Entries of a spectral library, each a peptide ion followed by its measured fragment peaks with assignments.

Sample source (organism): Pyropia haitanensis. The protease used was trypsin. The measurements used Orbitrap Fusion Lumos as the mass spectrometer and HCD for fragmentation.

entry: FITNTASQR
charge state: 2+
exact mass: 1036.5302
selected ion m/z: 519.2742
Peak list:
120.080;264 "F immonium"
149.045;46
167.055;29
175.119;51 "y_1"
178.219;31
187.109;11
215.139;19 "internal-IT"
216.098;47 "internal-TN"
221.085;12
223.068;11
233.165;564 "a_2"
261.160;111 "b_2"
281.052;58
286.153;18 "y_2-NH3"
299.062;150
299.135;17 "internal-TNT-H2O"
303.176;13 "y_2"
317.148;19 "internal-TNT"
329.665;11 "y_6-H2O++"
330.160;12 "y_6-NH3++"
344.201;10 "b_3-H2O"
344.977;39
359.029;21
362.210;22 "b_3"
371.681;12
373.184;19 "y_3-NH3"
380.192;27 "y_7-H2O++"
380.687;20 "y_7-NH3++"
390.210;66 "y_3"
415.037;49
436.733;20 "y_8-H2O++"
444.230;10
461.249;119 "y_4"
501.761;10
502.260;14
510.259;18
544.284;18 "y_5-H2O"
562.295;144 "y_5"
649.791;22
658.322;19 "y_6-H2O"
659.311;38 "y_6-NH3"
676.338;218 "y_6"
733.361;41
742.349;12
759.372;81 "y_7-H2O"
760.362;130 "y_7-NH3"
777.385;999 "y_7"
777.637;17
787.372;29
788.359;19
823.414;11
890.467;51 "y_8"
$$$$
Match probability: 99%